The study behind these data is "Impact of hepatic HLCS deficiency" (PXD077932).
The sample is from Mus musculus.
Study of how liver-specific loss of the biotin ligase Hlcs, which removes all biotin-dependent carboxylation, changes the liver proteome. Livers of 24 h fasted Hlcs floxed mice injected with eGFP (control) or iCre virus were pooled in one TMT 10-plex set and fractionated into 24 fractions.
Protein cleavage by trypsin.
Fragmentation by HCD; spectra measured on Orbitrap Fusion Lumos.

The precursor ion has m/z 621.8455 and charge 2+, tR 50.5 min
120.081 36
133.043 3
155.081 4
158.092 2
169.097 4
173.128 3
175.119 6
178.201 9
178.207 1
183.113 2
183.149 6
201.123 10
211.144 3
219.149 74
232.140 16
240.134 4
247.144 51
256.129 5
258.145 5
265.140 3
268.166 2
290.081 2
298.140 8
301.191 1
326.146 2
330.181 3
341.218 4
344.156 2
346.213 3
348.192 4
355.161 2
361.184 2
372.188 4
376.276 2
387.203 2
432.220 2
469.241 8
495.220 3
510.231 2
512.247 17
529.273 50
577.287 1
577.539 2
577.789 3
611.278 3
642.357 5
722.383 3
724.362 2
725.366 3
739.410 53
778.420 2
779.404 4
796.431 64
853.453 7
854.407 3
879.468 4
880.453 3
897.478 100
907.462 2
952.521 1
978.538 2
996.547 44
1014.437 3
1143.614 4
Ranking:
  VFVTGPLPAEGR | 99%
Monoisotopic mass: 1241.6768 Da
Precursor mass error: -0.3 ppm
Bonds covered: 11 of 11
Taxon: Mus musculus
Order taken from the database: none
Marked peaks: 120.081 -> imm. F | 155.081 -> internal GP | 158.092 -> y1-17 | 169.097 -> internal PA | 173.128 -> internal VT-28 | 175.119 -> y1 | 183.113 -> internal VT-18 | 183.149 -> internal PL-28 | 201.123 -> internal VT | 211.144 -> internal PL | 219.149 -> a2 | 232.140 -> y2 | 240.134 -> internal VTG-18 | 247.144 -> b2 | 256.129 -> internal TGP | 258.145 -> internal VTG | 268.166 -> internal GPL | 298.140 -> internal PAE | 330.181 -> internal FVT-18 | 344.156 -> y3-17 | 346.213 -> b3 | 348.192 -> internal FVT | 355.161 -> internal PAEG | 361.184 -> y3 | 432.220 -> y4 | 512.247 -> y5-17 | 529.273 -> y5 | 642.357 -> y6 | 722.383 -> y7-17 | 739.410 -> y7 | 778.420 -> y8-18 | 779.404 -> y8-17 | 796.431 -> y8 | 879.468 -> y9-18 | 880.453 -> y9-17 | 897.478 -> y9 | 978.538 -> y10-18 | 996.547 -> y10 | 1143.614 -> y11